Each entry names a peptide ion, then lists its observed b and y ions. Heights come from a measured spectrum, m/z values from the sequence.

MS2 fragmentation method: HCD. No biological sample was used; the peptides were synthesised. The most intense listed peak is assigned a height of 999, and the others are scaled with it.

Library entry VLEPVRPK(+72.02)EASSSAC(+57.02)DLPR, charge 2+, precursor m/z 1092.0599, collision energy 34
175.1190 = 310 y1
213.1598 = 106 b2
272.1717 = 373 y2
385.2558 = 999 y3
500.2827 = 93 y4
694.4246 = 111 b6
1120.6361 = 106 b9

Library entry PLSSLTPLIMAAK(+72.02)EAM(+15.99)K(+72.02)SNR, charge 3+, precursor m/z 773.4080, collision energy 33
175.1190 = 392 y1
211.1441 = 521 b2
289.1619 = 393 y2
298.1761 = 199 b3
376.1939 = 677 y3
385.2082 = 100 b4
498.2922 = 147 b5
562.2742 = 140 y8(2+)
576.3100 = 596 y4
599.3399 = 755 b6
723.3454 = 394 y5
794.3825 = 904 y6
809.4767 = 999 b8
860.4420 = 273 y14(2+)
922.5608 = 713 b9
923.4251 = 908 y7
1053.6013 = 157 b10
1123.5413 = 633 y8
1194.5784 = 545 y9
1265.6155 = 411 y10
1396.6559 = 215 y11

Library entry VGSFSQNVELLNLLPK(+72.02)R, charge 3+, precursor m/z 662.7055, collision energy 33
157.0972 = 169 b2
175.1190 = 411 y1
236.6475 = 112 y3(2+)
244.1292 = 84 b3
375.2350 = 67 y2
472.2878 = 999 y3
585.3719 = 471 y4
698.4559 = 162 y5
720.3311 = 82 b7
812.4988 = 474 y6
819.3995 = 86 b8
925.5829 = 73 y7
948.4421 = 135 b9
1061.5262 = 82 b10

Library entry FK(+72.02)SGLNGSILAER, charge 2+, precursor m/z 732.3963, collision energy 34
175.1190 = 829 y1
304.1616 = 101 y2
348.1918 = 167 b2
375.1987 = 72 y3
435.2238 = 118 b3
745.4203 = 155 y7
859.4632 = 264 y8
972.5472 = 76 y9
1029.5687 = 180 y10
1116.6007 = 999 y11

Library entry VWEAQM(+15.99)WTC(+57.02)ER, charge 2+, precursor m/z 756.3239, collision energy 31
175.1190 = 736 y1
286.1550 = 999 b2
304.1616 = 161 y2
415.1976 = 360 b3
486.2347 = 60 b4
761.3287 = 115 b6

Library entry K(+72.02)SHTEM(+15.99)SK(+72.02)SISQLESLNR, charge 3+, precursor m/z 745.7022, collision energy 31
175.1190 = 246 y1
288.1554 = 105 b2
289.1619 = 114 y2
401.6736 = 13 b6(2+)
402.2459 = 82 y3
425.2143 = 71 b3
430.2352 = 22 y7(2+)
445.1896 = 38 b7(2+)
473.7513 = 33 y8(2+)
489.2780 = 358 y4
545.2477 = 123 b8(2+)
588.7637 = 175 b9(2+)
618.3206 = 490 y5
645.3057 = 29 b10(2+)
655.3046 = 133 b5
688.8218 = 27 b11(2+)
717.3834 = 13 y12(2+)
731.4046 = 468 y6
752.8510 = 31 b12(2+)
802.3400 = 97 b6
809.3931 = 5 b13(2+)
855.4224 = 13 y14(2+)
859.4632 = 238 y7
889.3720 = 177 b7
917.4304 = 6 b15(2+)
946.4952 = 999 y8
1059.5793 = 105 y9
1089.4882 = 71 b8
1146.6113 = 215 y10
1176.5201 = 119 b9
1289.6042 = 51 b10
1346.7274 = 2 y11
1376.6362 = 26 b11
1433.7594 = 4 y12
1504.6948 = 3 b12
1580.7948 = 2 y13
1617.7788 = 2 b13